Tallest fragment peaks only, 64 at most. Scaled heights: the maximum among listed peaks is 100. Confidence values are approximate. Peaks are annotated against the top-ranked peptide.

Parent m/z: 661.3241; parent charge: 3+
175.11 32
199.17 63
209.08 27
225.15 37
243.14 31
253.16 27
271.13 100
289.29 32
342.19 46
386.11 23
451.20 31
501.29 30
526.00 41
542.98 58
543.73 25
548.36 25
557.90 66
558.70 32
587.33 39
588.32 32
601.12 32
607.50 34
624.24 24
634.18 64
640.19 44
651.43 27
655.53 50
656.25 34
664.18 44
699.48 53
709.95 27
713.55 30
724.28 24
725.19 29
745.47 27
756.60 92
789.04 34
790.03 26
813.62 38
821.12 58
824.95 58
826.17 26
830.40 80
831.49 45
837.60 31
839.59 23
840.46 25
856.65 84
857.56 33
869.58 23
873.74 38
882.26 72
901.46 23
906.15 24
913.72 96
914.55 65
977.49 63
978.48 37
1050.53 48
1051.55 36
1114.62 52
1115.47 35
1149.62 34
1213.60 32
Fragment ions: {"b2+": 271.13, "y14++": 756.60, "y16++": 856.65, "y8+": 830.40, "y10++": 557.90, "b12++": 634.18, "y9+": 977.49, "y15++": 821.12, "y13++": 699.48, "y10+": 1114.62, "precursor-H2O+++": 655.53, "b3+": 342.19, "y8+ isotope": 831.49, "y12++": 664.18, "y9+ isotope": 978.48, "y10+ isotope": 1115.47, "b6+": 656.25, "y11++": 607.50, "y1+": 175.11, "y5+": 588.32, "y3+": 289.29, "y11+": 1213.60, "a2+": 243.14, "b2-H2O+": 253.16, "a8+": 840.46}
ID: [Acetyl]-LDAENAIVHM[Oxidation]GGQWLGGR
Confidence in the match: 0.80
Other possibilities: none
Observed mass: 1980.950 Da

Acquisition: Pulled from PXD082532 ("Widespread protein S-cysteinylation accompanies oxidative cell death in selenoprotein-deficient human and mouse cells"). The study covers Homo sapiens and Mus musculus. Experimental condition: extract: in-gel tryptic digest. The digesting enzyme was trypsin. Spectra from Orbitrap Fusion Lumos, fragmentation method HCD. Fragment tolerance: 0.5 m/z.